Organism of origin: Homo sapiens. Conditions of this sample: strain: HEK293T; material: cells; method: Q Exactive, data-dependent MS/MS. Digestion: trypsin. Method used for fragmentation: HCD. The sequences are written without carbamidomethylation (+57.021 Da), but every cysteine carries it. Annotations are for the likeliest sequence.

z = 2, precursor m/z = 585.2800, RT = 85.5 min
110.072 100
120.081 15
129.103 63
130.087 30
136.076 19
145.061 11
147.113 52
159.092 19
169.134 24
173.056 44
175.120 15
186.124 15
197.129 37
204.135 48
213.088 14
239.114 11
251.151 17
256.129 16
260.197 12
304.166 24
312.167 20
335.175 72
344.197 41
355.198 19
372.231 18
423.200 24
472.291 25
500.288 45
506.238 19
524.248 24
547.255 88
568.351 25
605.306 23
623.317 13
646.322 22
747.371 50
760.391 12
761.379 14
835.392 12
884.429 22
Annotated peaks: {"y1": 147.113, "y2": 204.135, "y3": 335.175, "y5": 547.255, "y6": 646.322, "y7": 747.371, "y8": 884.429, "b1": 173.056, "b3": 423.200, "b4": 524.248, "b5": 623.317, "b7": 835.392, "y1-H2O": 129.103, "y1-NH3": 130.087, "y2-H2O": 186.124, "b4-H2O": 506.238, "b5-H2O": 605.306, "a1": 145.061, "int VP-CO": 169.134, "int VP": 197.129, "int PD": 213.088, "int HT": 239.114, "int IH": 251.151, "H immonium": 110.072}
Putative IDs:
1) (+43.01)-EIHTVPDMGK, 0.90
Molecular formula: C49H80N14O17S
Calculated mass: 1168.5547 Da
Precursor error: -7.9 ppm
Intensity explained: 71%
From protein: Serine/threonine-protein phosphatase 2A activator (PTPA, Q15257)
Protein positions: 29-38
Species: Homo sapiens
Precursor neutral mass: 1168.545 Da
Residues the ladder does not order: P6-D7